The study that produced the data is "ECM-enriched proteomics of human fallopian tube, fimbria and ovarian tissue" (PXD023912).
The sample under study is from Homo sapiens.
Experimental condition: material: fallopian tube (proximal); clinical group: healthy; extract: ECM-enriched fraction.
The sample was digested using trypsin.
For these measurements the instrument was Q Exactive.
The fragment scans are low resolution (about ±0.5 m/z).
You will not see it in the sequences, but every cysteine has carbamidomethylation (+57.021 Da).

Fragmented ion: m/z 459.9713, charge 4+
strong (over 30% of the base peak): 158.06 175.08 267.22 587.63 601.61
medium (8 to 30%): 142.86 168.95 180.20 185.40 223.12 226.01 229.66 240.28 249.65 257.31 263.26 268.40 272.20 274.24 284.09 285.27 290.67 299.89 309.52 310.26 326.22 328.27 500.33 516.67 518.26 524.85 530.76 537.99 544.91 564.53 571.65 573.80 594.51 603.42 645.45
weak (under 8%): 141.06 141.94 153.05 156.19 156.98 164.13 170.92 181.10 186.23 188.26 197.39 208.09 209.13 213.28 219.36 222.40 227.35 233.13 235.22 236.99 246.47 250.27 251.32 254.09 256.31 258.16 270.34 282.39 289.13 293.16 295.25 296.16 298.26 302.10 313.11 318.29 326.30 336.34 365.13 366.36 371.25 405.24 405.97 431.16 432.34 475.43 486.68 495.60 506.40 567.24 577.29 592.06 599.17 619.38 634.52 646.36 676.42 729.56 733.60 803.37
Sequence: IQEYEFTDDPIDVPR, more likely than not, 65%
Precursor neutral mass: 1835.856 Da
Labelled peaks: 175.08 (y1), 272.20 (y2), 587.63 (y10++), 158.06 (y1-NH3)